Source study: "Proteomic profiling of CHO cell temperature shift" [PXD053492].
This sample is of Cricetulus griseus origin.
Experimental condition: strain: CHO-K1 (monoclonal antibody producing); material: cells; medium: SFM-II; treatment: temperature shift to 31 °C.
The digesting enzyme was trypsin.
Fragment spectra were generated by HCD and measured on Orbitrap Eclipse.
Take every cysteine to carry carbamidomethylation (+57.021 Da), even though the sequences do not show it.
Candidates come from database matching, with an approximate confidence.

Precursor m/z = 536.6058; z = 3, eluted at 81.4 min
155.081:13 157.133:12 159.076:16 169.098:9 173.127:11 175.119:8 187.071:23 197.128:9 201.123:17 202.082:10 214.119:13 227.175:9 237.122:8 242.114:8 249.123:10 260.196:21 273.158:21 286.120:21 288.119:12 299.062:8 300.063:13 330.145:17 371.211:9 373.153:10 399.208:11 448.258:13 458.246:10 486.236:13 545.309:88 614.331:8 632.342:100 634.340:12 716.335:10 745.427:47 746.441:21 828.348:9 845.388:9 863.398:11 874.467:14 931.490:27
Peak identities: y2 260.196, y4 448.258, y5 545.309, y5^2 273.158, y6 632.342, y7 745.427, y8 874.467, y9 931.490, b2 214.119, y6-H2O 614.331, b8-H2O 716.335, int. PG 155.081, int. TG 159.076, int. IS-CO 173.127, int. GE 187.071, int. IS 201.123, int. NS 202.082, int. SPG 242.114, int. FT 249.123, int. PGM 286.120, int. TGE 288.119, int. SPGM 373.153, int. PGMI 399.208
Leading candidate: VNSGAFTGEISPGMIK [99%]
Modified residues: none
Formula: C70H114N18O23S
Mass error: -4.3 ppm
Cleavages seen: 8 of 15
Measured neutral mass: 1606.796 Da
Residues the ladder does not order: V1-N2, S3-T7, G13-M14, I15-K16